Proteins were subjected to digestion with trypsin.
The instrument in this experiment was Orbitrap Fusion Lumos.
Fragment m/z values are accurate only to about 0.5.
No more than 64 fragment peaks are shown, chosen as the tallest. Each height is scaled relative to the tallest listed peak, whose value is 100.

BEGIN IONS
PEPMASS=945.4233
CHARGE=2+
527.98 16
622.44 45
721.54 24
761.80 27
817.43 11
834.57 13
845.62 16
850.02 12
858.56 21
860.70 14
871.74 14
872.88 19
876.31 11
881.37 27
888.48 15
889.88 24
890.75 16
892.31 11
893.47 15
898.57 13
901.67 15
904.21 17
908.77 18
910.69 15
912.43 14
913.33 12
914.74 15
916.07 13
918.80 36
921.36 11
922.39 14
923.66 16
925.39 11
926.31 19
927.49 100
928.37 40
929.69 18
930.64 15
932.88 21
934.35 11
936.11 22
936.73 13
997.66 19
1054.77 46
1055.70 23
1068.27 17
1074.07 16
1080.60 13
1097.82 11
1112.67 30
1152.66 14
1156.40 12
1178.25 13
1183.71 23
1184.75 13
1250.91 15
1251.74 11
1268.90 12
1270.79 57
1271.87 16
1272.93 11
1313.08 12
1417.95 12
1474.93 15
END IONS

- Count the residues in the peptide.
  The peptide is 18 residues long.

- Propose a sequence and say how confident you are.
  EATNGFSADYIVSESGDK - 0.99

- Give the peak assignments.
  622.44 [y6]; 721.54 [y7]; 834.57 [y8]; 997.66 [y9]; 1112.67 [y10]; 1183.71 [y11]; 1270.79 [y12]; 1474.93 [y14]; 845.62 [y16^2]; 893.47 [b9]; 1152.66 [b11-NH3]; 936.73 [precursor-H2O^2]; 1184.75 [y11 isotope]; 1271.87 [y12 isotope]

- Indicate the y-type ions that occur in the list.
  y6, y7, y8, y9, y10, y11, y12, y14 and y16.

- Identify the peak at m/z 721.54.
  The peak at m/z 721.54 comes from y7, that is, the last 7 residues (VSESGDK), charge 1+.

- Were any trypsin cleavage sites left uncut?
  Zero missed sites.